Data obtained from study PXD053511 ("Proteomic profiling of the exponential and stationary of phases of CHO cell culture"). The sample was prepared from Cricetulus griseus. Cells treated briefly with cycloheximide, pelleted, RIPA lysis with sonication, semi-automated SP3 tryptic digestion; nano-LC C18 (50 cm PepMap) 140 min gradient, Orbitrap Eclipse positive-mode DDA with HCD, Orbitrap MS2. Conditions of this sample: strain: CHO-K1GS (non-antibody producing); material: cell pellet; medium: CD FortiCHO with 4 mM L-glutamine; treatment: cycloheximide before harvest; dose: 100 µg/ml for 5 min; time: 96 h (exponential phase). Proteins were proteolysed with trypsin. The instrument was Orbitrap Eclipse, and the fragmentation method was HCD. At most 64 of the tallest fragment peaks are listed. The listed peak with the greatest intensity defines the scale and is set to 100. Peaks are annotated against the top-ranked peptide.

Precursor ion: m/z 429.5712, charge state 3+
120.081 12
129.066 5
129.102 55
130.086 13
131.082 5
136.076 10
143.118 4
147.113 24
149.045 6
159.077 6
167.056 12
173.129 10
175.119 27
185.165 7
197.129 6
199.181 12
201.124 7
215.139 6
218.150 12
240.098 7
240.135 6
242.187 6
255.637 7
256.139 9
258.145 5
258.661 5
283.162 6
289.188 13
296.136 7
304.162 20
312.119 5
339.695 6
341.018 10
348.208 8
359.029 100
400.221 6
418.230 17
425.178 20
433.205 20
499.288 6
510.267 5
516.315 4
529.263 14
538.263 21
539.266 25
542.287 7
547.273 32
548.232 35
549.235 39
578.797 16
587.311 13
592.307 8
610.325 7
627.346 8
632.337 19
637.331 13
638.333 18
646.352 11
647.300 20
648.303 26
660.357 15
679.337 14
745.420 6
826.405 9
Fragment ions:
147.113	y1 +K
218.150	y2 +A
289.188	y3 +A
418.230	y4 +E
547.273	y5 +E
660.357	y6 +L
587.311	y10++
242.187	b2 +LK
499.288	b4 +EQ
627.346	b5 +Q
129.102	y1-H2O
130.086	y1-NH3
201.124	y2-NH3
400.221	y4-H2O
529.263	y5-H2O
578.797	y10-NH3++
610.325	b5-NH3
Best hit: LKEQQLEEAAK
Match confidence: 99%
Molecular formula: C55H95N15O20 | Theoretical neutral mass: 1285.6878 Da | Error: +3.1 ppm | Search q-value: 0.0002 | Stretches of unproven order: E3-Q4
Likely also present: TGHEIVVDEER [z=3] - b2 159.077, y1 175.119, b3 296.136, y2 304.162, b4 425.178, y3 433.205, b5 538.263, y4 548.232, b6 637.331, y5 647.300